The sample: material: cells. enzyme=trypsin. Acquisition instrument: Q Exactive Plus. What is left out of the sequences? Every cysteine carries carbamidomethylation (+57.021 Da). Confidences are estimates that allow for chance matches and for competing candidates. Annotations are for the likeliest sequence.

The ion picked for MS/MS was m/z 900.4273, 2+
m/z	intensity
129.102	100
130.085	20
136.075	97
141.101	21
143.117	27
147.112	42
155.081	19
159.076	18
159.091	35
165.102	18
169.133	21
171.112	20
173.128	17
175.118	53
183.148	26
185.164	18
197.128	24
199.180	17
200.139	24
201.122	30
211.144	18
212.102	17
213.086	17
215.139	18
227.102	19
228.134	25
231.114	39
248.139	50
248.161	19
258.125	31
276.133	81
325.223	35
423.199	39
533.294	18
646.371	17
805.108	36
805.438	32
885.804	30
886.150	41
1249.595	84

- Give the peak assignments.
  y1 +K 147.112
y2 +T 248.161
y5 +GVE 533.294
y6 +L 646.371
y11 1249.595
b2 +QF 276.133
b3 +F 423.199
y1-H2O 129.102
y1-NH3 130.085
b2-H2O 258.125
a2 248.139

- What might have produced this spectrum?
  QFFQPFDDELGVETK
Confidence: near certain
Lower-ranked matches: none